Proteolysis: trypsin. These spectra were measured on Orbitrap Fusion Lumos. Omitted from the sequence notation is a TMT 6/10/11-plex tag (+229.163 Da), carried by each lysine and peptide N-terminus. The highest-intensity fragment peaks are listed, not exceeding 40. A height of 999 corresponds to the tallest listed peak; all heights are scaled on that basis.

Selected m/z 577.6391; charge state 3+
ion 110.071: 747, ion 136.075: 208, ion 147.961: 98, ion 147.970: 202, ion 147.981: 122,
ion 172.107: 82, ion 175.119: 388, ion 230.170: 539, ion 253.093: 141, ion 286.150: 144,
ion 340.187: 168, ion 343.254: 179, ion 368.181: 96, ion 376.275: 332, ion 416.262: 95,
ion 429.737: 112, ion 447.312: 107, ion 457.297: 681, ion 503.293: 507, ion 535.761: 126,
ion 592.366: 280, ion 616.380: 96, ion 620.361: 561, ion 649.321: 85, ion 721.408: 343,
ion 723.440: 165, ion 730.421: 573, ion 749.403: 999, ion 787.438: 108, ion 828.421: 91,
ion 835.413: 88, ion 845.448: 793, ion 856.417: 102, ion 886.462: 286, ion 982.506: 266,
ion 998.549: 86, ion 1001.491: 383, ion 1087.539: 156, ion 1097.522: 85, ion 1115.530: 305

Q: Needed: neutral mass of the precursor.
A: The m/z less the proton mass (1.00728), all multiplied by 3, is 1729.895 Da.

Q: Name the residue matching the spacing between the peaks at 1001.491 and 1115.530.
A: That is a gap of 114.039, so it matches asparagine (N) (residue mass 114.043).

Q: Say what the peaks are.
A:
y1 +R	175.119
y3 +LQ	416.262
y4 +S	503.293
y5 +I	616.380
y6 +N	730.421
y7 +D	845.448
y8 +H	982.506
b1 +L	343.254
b2 +N	457.297
b3 +Y	620.361
b4 +E	749.403
b5 +H	886.462
b6 +D	1001.491
b7 +N	1115.530
y2-NH3	286.150
y7-NH3	828.421
b7-H2O	1097.522
b9-H2O²⁺	649.321
a3	592.366
a4	721.408
a7	1087.539
internal-HD	253.093
imm H	110.071
imm Y	136.075
tag ion	230.170

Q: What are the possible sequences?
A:
#1 LNYEHDNISLQR (confident, 99%)